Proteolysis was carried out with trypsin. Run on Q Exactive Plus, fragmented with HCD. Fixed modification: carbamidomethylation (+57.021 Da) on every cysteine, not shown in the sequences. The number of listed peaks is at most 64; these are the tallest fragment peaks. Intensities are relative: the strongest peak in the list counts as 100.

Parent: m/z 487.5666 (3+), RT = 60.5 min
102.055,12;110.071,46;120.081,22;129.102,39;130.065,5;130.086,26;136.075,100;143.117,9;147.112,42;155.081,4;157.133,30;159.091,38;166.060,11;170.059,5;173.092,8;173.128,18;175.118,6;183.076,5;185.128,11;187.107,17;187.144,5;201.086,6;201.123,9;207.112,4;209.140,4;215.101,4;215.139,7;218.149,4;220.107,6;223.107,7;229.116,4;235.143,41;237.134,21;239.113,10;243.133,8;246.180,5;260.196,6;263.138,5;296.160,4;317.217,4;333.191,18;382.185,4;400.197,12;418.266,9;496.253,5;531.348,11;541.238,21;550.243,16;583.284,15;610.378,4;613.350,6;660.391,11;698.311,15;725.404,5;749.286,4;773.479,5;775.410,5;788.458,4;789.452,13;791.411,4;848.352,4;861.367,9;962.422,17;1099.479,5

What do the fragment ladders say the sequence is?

With m/z 487.5666 and charge 3+, the precursor has a neutral mass of 1459.678 Da.

y series, reading in from the C-terminus, initial value water plus a proton (19.018):
y1 147.112: +128.094 = K
y2 333.191: +186.079 = W
y3 496.253: +163.062 = Y
y4 583.284: +87.031 = S
y5 698.311: +115.027 = D
y6 861.367: +163.056 = Y
y7 962.422: +101.055 = T
y8 1099.479: +137.057 = H
Subtracting the last y ion from MH+: 361.21 = a gap of unknown composition

Result: [361.21]HTYDSYWK, incomplete where a mass is shown.

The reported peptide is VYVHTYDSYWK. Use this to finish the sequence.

Gap 361.21 -> VYV (361.200)
The peptide's calculated mass is 1459.677 Da.

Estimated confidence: 99%
Fragment assignments: imm. H at 110.071, y_1-H2O at 129.102, y_1-NH3 at 130.086, imm. Y at 136.075, y_1 at 147.112, imm. W at 159.091, internal-VH-CO at 209.140, a_2 at 235.143, internal-VH at 237.134, internal-HT at 239.113, b_2 at 263.138, y_2 at 333.191, internal-YVH at 400.197, y_3 at 496.253, y_8-H2O^2 at 541.238, y_8^2 at 550.243, y_4 at 583.284, y_5 at 698.311, y_6 at 861.367, y_7 at 962.422, y_8 at 1099.479